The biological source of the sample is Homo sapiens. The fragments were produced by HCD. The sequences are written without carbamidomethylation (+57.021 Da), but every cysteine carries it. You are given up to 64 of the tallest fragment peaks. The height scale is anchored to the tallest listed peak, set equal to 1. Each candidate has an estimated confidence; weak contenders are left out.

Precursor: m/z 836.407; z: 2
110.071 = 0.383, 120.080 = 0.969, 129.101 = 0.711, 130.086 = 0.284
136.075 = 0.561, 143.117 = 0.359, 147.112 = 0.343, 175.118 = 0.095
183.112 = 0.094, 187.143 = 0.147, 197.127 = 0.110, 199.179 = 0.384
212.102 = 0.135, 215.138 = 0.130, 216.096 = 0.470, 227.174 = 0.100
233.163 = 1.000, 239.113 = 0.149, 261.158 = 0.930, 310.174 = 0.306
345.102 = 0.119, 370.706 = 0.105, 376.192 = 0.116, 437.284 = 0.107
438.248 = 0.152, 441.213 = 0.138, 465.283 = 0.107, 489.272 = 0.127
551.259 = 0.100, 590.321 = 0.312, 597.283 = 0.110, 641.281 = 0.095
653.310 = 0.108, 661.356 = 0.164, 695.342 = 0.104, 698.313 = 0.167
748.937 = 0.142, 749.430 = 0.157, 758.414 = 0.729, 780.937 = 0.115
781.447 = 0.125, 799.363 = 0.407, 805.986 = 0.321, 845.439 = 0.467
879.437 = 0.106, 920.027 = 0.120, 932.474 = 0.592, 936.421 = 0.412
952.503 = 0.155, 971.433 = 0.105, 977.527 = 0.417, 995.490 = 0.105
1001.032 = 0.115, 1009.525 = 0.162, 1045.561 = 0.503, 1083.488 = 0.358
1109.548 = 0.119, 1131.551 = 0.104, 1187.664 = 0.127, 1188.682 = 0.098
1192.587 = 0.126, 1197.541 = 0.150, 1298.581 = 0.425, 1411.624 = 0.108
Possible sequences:
#1 FLITNFHTEQMYK: very strong, 99%
Mods: none; Molecular formula: C78H114N18O21S; Protein match: Actin-related protein 2/3 complex subunit 4 (ARPC4, P59998); Position in protein: 116-128; Protein's organism: Homo sapiens; Neutral mass: 1670.799 Da; Residues the ladder does not order: F1-L2, E9-Q10
Annotated peaks: {"147.11": "y1", "310.17": "y2", "441.21": "y3", "698.31": "y5", "799.36": "y6", "936.42": "y7", "1083.49": "y8", "1197.54": "y9", "1298.58": "y10", "261.16": "b2", "129.10": "y1-H2O", "130.09": "y1-NH3", "551.26": "y4-H2O", "641.28": "y10-NH3 2+", "233.16": "a2", "187.14": "internal-IT-CO", "197.13": "internal-IT-H2O", "199.18": "internal-LI-CO", "215.14": "internal-IT", "216.10": "internal-TN", "227.17": "internal-LI", "239.11": "internal-HT", "110.07": "imm H", "120.08": "imm F", "136.08": "imm Y"}